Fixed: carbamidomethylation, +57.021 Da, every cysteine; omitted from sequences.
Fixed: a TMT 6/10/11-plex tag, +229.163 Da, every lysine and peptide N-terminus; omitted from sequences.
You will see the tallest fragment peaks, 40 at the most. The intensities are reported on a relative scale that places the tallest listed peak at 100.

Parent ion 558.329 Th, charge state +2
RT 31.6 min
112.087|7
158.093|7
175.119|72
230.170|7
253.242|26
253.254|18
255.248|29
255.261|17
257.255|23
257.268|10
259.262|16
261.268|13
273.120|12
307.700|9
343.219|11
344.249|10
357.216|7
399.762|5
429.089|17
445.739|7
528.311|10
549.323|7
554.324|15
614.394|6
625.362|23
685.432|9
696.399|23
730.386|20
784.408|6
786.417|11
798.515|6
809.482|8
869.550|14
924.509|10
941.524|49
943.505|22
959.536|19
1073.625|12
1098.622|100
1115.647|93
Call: RGQAALDR - good, 90%
PTMs: only the fixed ones; Elemental formula: C43[13C]4H83N16[15N]O14; Calculated monoisotopic mass: 1114.6410 Da; Intensity explained: 46%; Cleavages seen: 3 of 7; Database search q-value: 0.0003; Protein match: Large ribosomal subunit protein uL13 (A0A3Q2GHB8); Location: 74-81; Precursor neutral mass: 1114.643 Da; Stretches of unproven order: G2-A5, L6-D7
Peak labels: 175.119 y1, 730.386 y7, 357.216 b5²⁺, 941.524 b7, 158.093 y1-NH3, 273.120 y2-NH3, 554.324 b3-NH3, 625.362 b4-NH3, 696.399 b5-NH3, 809.482 b6-NH3, 924.509 b7-NH3, 549.323 precursor-H2O²⁺, 1115.647 precursor, 112.087 Imm-R-NH3, 230.170 cleaved tag

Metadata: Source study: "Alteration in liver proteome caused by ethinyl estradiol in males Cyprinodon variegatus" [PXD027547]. organism=Cyprinodon variegatus. Sample details: run type: fraction series; material: liver; sex: male; TMT mix: 5 ethinyl estradiol 100 ng/L pools and 5 solvent control (DMSO) pools; time: 7 days exposure. The protease used was trypsin. Acquired on LTQ Orbitrap Elite.